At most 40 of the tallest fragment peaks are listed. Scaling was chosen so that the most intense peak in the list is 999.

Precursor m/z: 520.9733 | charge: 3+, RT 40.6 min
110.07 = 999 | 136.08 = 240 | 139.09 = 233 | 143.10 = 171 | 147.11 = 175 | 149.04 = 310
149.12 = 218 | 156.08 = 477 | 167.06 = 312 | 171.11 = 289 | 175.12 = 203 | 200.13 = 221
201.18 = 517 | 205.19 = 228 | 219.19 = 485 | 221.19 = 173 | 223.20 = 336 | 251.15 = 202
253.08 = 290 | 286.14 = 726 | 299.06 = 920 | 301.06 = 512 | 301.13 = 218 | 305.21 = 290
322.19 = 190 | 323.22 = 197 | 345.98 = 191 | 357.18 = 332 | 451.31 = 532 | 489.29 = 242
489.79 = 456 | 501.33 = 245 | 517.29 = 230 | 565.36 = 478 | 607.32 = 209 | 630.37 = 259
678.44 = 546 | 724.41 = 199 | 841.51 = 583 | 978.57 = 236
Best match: IGDLALHYLNK(+304.21)
Conf.: 99%
Alternatives: nothing close
Monoisotopic mass: 1559.8978 Da
Precursor mass error: +0.2 ppm
Intensity explained: 42%
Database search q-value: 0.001
Taxon: Penaeus vannamei
Measured neutral mass: 1559.898 Da
What each peak is: imm H (110.07); imm Y (136.08); b2+ (171.11); b3+ (286.14); int. ALH (322.19); int. GDLA (357.18); y1+ (451.31); y5++ (489.79); y2+ (565.36); y3+ (678.44); y10++ (724.41); y4+ (841.51); y5+ (978.57)

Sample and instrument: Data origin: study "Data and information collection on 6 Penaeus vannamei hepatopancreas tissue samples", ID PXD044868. Source species: Penaeus vannamei. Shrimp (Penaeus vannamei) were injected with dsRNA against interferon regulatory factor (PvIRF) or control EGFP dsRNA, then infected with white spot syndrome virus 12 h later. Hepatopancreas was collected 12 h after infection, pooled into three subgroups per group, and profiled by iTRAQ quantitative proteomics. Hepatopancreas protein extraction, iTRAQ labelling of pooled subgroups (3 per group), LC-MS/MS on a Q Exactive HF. Sample conditions: material: hepatopancreas; treatment: white spot syndrome virus infection; time: 12 h post infection. Proteolysis: trypsin. Acquisition instrument: Q Exactive HF.